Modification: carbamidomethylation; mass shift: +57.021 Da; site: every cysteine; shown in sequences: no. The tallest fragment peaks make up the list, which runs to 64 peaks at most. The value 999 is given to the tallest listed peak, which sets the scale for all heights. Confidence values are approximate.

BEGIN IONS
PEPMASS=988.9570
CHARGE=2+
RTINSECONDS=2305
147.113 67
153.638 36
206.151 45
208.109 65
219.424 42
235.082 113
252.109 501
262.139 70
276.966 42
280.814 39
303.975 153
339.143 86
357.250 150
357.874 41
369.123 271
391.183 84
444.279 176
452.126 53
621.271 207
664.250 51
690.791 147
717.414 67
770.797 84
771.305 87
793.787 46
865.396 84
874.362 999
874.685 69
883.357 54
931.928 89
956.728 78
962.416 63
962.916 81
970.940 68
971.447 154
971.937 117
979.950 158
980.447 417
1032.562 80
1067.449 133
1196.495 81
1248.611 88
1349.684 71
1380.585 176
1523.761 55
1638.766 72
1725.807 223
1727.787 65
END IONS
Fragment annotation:
147.11  y(1) +K
357.25  y(3) +PI
444.28  y(4) +S
717.41  y(7) +SSV
1032.56  y(10) +SEV
1248.61  y(12) +SE
1349.68  y(13) +T
1523.76  y(15) +SS
1638.77  y(16) +D
1725.81  y(17) +S
931.93  y(18)(2+) +H
252.11  b(2) +NH
339.14  b(3) +S
235.08  b(2)-NH3
979.95  p-H2O(2+)
980.45  p-NH3(2+)
Top candidate: NHSDSSTSESEVSSVSPIK, 0.99
Modified residues: none; Molecular formula: C79H129N23O36; Calculated mass: 1975.8971 Da; Explained intensity: 39%; Bond coverage: 11 of 18; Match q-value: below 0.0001

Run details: The sample derives from Bos taurus. Sample conditions: material: testes parenchyma. Cleavage enzyme: trypsin. Fragmentation was carried out by HCD, with Q Exactive as the instrument.